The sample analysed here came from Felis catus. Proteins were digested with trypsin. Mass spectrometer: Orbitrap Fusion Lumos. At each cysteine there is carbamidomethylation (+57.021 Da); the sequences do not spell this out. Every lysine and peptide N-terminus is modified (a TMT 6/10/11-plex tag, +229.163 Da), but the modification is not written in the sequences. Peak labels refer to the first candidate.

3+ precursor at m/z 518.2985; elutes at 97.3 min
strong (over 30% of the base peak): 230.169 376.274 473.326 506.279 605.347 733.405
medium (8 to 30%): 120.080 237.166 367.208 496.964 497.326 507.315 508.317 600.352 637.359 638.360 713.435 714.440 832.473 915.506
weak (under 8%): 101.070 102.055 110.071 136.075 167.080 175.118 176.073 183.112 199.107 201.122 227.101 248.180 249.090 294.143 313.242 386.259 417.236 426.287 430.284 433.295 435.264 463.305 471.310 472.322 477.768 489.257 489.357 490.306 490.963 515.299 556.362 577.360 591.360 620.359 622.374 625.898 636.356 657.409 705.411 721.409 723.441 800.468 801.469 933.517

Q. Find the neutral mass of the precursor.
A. A neutral mass of 1551.874 Da follows from (m/z − 1.00728) × 3.

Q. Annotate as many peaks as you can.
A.
101.070 → immonium Q
102.055 → immonium E
120.080 → immonium F
183.112 → internal-VT-H2O
201.122 → internal-VT
230.169 → whole tag
237.166 → y2^2+
249.090 → internal-TM[+15.9949]
376.274 → y1
473.326 → y2
496.964 → prec-CH4SO^3+
506.279 → b2
515.299 → y7-H2O^2+
556.362 → y3-CH4SO
605.347 → b3
620.359 → y3
657.409 → y4-CH4SO
705.411 → a4
721.409 → y4
733.405 → b4
832.473 → b5
915.506 → b6-H2O
933.517 → b6

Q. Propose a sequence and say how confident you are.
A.
* FEVQVTM[+15.9949]PK (99%)

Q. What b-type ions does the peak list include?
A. b2, b3, b4, b5 and b6.

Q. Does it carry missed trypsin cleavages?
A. It has none.

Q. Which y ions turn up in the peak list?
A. y1, y2, y3 and y4.

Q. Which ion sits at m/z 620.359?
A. m/z 620.359 corresponds to y3, i.e. the last 3 residues (MPK), charge 1+.